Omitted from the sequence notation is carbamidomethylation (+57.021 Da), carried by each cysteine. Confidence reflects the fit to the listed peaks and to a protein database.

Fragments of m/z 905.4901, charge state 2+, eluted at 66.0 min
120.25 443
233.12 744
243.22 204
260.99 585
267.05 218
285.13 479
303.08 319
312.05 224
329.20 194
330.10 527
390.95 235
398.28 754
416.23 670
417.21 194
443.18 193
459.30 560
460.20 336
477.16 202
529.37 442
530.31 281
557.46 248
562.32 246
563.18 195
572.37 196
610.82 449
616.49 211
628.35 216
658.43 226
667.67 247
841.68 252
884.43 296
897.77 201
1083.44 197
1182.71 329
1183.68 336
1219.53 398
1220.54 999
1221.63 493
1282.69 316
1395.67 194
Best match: (carb)-ASTLIVVDDIKVDNHK
Confidence in the match: 40%
Precursor neutral mass: 1808.966 Da
Interpreted peaks: y3 (398.28), b4 (416.23), b3-H2O (285.13), b5 (529.37), y10 (1182.71), b3 (303.08), b6 (628.35), y9 (1083.44), b4 iso1 (417.21)

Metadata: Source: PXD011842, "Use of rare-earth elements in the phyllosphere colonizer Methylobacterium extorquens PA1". Sample organism: Methylorubrum extorquens PA1. Experimental condition: strain: PA1; material: bacterial cells. Protein cleavage by trypsin. Tandem mass spectra were obtained on Orbitrap Fusion by means of HCD fragmentation. Fragment m/z values are accurate only to about 0.5.